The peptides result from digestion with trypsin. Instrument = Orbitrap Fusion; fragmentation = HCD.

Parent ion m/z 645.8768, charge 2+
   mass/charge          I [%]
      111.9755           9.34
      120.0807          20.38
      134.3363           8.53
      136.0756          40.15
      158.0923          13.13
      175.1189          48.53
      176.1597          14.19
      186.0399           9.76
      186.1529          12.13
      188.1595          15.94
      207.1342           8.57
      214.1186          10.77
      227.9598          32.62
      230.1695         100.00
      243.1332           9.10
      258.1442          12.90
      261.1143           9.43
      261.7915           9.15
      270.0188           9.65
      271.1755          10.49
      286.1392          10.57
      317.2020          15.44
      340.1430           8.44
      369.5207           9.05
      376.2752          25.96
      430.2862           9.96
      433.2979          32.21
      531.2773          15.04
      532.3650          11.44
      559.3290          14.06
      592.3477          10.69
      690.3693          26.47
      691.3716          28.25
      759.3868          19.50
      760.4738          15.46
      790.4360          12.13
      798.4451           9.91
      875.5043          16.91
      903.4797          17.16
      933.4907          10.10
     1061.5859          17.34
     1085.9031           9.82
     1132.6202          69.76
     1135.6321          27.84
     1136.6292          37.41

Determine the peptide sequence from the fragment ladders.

The 2+ precursor at m/z 645.8768 corresponds to a neutral mass of 1289.739 Da.

y ions: C-terminus first, starting mass water plus a proton (19.018):
y1 376.2752: +357.2574 = K(+229.16)
y2 433.2979: +57.0227 = G
y3 532.3650: +99.0671 = V
y5 760.4738: +228.1088 = a mass that would fit D + L/I, or E + V, or M + P
y6 875.5043: +115.0305 = D
Difference between MH+ and the last y ion: 415.24 = W with the terminal +229.16

Reading the b ions from the N-terminus, with a proton (1.007) as the start:
b2 531.2773: +530.2700 = a mass that would fit D + W, after taking off the terminal +229.16
b4 759.3868: +228.1095 = a mass that would fit D + L/I, or E + V, or M + P
Between the last b ion and the whole peptide (MH+ - H2O): 513.35 = a mass that would fit K(+229.16) + R

The steps fix [TMT6plex]-WD{228.1095}VGK[TMT6plex], where a mass stands for residues that they leave open.

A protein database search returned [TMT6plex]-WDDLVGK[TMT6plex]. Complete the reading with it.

228.1095 Da is DL, whose residues add up to 228.111.
Its calculated mass is 1289.739 Da, and the precursor gives 1289.739.

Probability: 0.95
Annotated peaks: cleaved tag 230.1695; y2 433.2979; y1 376.2752; b4 759.3868; y6 875.5043; y5 760.4738; b2 531.2773; y3 532.3650